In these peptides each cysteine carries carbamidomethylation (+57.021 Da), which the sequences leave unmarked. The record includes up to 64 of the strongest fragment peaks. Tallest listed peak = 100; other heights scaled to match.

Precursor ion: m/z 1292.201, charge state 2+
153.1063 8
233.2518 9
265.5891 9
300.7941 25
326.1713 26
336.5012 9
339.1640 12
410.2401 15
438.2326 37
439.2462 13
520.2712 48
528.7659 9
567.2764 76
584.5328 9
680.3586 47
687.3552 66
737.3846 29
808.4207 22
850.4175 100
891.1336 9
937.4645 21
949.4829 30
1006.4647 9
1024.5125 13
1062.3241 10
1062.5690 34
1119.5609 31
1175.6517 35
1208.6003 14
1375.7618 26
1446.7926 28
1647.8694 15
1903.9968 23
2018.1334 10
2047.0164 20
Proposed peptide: (fo)-VNPVEIGAESLASLLIVYPWTQR [probable]
Formula: C119H187N29O35; Order not shown by the fragments: V1-P3, S10-L11, S13-L14, P19-R23
Peak identities:
153.1063 8 ?
233.2518 9 ?
265.5891 9 ?
300.7941 25 ?
326.1713 26 internal-PVE
336.5012 9 ?
339.1640 12 b(3)+
410.2401 15 a(4)+
438.2326 37 b(4)+
439.2462 13 ?
520.2712 48 ?
528.7659 9 ?
567.2764 76 b(5)+
584.5328 9 ?
680.3586 47 b(6)+
687.3552 66 y(5)+
737.3846 29 b(7)+
808.4207 22 b(8)+
850.4175 100 y(6)+
891.1336 9 ?
937.4645 21 b(9)+
949.4829 30 y(7)+
1006.4647 9 b(10)-H2O+
1024.5125 13 ?
1062.3241 10 ?
1062.5690 34 y(8)+
1119.5609 31 b(11)-H2O+
1175.6517 35 y(9)+
1208.6003 14 b(12)+
1375.7618 26 y(11)+
1446.7926 28 y(12)+
1647.8694 15 ?
1903.9968 23 y(17)+
2018.1334 10 ?
2047.0164 20 ?

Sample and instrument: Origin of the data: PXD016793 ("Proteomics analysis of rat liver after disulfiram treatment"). Source species: Rattus norvegicus. Sample details: strain: Sprague-Dawley; material: liver; treatment: disulfiram; dose: 100 mg/kg body weight; medium: standard diet; time: 12 weeks. Protein digestion was performed with trypsin. Instrument: Q Exactive (fragmentation by HCD).